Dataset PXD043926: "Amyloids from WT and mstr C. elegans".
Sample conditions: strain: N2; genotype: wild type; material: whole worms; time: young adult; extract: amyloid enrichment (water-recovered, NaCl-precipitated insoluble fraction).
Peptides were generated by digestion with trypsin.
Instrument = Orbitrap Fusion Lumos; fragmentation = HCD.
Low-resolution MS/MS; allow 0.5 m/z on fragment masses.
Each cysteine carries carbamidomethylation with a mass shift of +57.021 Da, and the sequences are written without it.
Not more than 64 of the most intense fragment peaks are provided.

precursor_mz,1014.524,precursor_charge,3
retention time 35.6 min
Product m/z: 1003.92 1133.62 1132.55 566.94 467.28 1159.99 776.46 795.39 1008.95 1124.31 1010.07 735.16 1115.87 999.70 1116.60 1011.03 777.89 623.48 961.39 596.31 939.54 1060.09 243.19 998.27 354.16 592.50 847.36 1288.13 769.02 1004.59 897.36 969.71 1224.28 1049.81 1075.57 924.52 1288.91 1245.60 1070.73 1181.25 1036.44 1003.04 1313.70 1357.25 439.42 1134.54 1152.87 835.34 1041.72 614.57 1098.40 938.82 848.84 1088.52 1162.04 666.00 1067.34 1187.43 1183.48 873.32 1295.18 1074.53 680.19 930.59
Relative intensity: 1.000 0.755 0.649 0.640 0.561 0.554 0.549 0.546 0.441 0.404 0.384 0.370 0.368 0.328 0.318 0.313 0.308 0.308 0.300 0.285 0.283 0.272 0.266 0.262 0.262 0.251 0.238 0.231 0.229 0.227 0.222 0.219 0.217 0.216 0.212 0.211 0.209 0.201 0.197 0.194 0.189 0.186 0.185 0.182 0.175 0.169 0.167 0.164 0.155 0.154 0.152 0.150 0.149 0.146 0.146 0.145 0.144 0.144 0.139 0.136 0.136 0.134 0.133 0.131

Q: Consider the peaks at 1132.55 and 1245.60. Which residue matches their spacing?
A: Gap of 113.05 observed, consistent with residue mass 113.08 for leucine or isoleucine (L/I).

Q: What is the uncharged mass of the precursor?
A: 3040.550 Da; that is (m/z − 1.00728) times 3.

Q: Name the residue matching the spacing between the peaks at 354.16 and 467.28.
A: Gap: 113.12 | Match: leucine or isoleucine (L/I) | Residue mass: 113.08

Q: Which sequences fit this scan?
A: [Gln->pyro-Glu]-QLEIEQAELKSSNTELIGNNAALSAMKR, 99%

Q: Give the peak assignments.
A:
y7 776.46
y8 847.36
y9 961.39
y10 1075.57
y11 1132.55
y11^2+ 566.94
y12 1245.60
y12^2+ 623.48
y19^2+ 1003.04
y21^2+ 1124.31
y24^2+ 1288.13
b3 354.16
b4 467.28
b5 596.31
b7 795.39
b8 924.52
b14^2+ 777.89
b20^2+ 1098.40
b21^2+ 1133.62
b14-18^2+ 769.02
y22^2+ or b22-18^2+ 1159.99